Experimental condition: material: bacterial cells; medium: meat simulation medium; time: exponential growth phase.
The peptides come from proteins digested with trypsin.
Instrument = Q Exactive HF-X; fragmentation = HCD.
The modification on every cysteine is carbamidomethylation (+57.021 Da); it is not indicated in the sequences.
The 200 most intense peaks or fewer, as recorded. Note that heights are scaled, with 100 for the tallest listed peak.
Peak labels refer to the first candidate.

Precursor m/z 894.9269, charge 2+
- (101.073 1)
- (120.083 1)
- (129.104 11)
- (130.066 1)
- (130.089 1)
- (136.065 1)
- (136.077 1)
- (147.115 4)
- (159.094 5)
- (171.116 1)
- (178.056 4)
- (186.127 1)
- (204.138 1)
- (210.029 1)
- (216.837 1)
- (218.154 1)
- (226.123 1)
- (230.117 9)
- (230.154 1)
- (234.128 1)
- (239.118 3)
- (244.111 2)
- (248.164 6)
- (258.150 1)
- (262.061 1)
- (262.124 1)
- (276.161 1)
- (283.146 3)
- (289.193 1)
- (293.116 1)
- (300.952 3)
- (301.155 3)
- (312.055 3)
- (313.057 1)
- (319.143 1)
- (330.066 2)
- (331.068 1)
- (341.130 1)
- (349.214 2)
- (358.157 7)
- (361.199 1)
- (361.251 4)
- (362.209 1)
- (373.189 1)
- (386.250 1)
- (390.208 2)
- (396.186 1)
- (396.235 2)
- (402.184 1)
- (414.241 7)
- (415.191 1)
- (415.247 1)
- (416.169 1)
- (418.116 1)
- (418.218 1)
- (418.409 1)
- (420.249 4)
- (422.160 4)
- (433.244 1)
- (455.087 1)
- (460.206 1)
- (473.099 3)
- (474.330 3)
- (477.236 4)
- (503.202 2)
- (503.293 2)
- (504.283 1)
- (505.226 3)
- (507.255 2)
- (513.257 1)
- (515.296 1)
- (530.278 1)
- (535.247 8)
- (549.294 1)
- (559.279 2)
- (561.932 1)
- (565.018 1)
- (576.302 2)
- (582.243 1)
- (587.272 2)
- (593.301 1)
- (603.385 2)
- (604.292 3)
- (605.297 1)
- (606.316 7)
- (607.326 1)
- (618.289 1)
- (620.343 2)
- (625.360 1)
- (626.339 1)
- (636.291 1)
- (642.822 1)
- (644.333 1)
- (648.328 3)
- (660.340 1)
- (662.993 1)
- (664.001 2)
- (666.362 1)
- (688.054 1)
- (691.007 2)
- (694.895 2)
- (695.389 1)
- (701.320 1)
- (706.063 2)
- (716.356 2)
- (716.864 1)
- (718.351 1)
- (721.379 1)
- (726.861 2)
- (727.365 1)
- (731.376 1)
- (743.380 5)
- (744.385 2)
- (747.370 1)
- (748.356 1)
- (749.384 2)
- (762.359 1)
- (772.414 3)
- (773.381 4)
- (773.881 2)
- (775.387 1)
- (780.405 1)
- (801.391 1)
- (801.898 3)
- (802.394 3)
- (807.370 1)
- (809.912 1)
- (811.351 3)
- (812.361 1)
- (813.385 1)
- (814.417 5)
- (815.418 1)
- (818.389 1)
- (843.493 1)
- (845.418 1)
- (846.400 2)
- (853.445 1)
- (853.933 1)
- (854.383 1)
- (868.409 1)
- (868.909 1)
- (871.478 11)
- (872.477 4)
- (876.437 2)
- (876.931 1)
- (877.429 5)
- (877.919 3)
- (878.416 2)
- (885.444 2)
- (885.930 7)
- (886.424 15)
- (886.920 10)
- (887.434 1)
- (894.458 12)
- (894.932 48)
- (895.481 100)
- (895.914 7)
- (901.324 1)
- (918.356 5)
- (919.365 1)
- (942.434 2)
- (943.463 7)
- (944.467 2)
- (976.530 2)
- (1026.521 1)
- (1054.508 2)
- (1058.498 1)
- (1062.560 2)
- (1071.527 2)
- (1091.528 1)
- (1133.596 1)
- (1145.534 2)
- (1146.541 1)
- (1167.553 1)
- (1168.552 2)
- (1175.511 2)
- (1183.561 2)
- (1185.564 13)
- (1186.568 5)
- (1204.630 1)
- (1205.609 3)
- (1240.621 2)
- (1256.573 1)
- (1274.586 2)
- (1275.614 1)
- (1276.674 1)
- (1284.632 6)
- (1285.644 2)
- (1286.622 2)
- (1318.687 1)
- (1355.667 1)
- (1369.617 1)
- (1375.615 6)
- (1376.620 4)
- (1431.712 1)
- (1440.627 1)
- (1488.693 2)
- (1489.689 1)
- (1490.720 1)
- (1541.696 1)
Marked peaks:
y1: 147.115
y2: 248.164
y3: 349.214
y4: 420.249
y5: 549.294
y6: 606.316
y7: 743.380
y8: 814.417
y9: 943.463
y10: 1071.527
y11: 1185.564
y12: 1284.632
y12++: 642.822
y13: 1431.712
y13++: 716.356
y14++: 773.381
y15++: 801.898
b2: 244.111
b3: 358.157
b4: 505.226
b5: 604.292
b7: 846.400
b12: 1369.617
b14: 1541.696
y1-H2O: 129.104
y1-NH3: 130.089
y2-H2O: 230.154
y10-NH3: 1054.508
y11-H2O: 1167.553
y11-NH3: 1168.552
b3-NH3: 341.130
b5-NH3: 587.272
b6-NH3: 701.320
a5: 576.302
precursor-H2O++: 885.930
precursor-NH3++: 886.424
precursor++: 894.932
int. GNF: 319.143
imm. Q: 101.073
imm. F: 120.083
imm. W: 159.094
b5 isotope: 605.297
y13++ isotope: 716.864
y7 isotope: 744.385
y14++ isotope: 773.881
y15++ isotope: 802.394
y8 isotope: 815.418
precursor-NH3++ isotope: 886.920
y9 isotope: 944.467
y11 isotope: 1186.568
y12 isotope: 1285.644
Leading candidate: WGNFVNQEAHGEATTK [fairly high]
Calculated monoisotopic mass: 1787.8227 Da | Explained intensity: 37% | Bonds covered: 15 of 15 | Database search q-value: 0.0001 | Taxon: Carnobacterium maltaromaticum
Likely also present: DGKITESDYNYINEK [z=2] - y2 276.161, b3 301.155, b4 414.241, b6 644.333, y6 780.405, y8 1058.498, y11 1375.615